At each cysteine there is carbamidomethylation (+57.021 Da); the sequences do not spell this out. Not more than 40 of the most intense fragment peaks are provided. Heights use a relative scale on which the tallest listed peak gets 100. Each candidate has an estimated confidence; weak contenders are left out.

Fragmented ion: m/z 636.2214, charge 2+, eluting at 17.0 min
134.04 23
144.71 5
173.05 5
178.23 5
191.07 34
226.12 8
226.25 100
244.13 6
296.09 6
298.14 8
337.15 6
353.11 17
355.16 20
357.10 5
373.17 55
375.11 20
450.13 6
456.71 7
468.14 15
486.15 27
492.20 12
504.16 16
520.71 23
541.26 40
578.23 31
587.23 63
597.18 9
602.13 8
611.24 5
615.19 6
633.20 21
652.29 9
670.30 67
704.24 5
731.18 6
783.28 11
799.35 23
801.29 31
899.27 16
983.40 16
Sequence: KDEPAEES(+79.97)DGD, probability 99%
PTMs: phosphorylation on S8; Elemental formula: C46H71N12O28P; Precursor mass error: +3.5 ppm; Neutral mass: 1270.428 Da; Termini: one end was not made by the enzyme
Interpreted peaks:
b6 670.30
p-H3PO4++ 587.23
b3 373.17
b5 541.26
y2 191.07
y8-H3PO4 801.29
b10-H3PO4++ 520.71
b7 799.35
y1 134.04
y6-H3PO4 633.20
y4-H3PO4 375.11
b3-H2O 355.16
y8 899.27
b9-H3PO4 983.40
y5-H3PO4 504.16
b9-H3PO4++ 492.20
b6-H2O 652.29
b2-H2O 226.12
y5 602.13
int. EPA 298.14
b2 244.13
y6 731.18
y7-H3PO4 704.24
y2-H2O 173.05

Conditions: Species sampled: Arabidopsis thaliana. Conditions of this sample: strain: Col-0; genotype: wild type; material: root; treatment: abscisic acid (ABA); dose: 50 µM; time: 0 min; extract: phosphopeptide enrichment (HAMMOC). The peptides come from proteins digested with trypsin. Tandem mass spectra were obtained on Q Exactive by means of HCD fragmentation.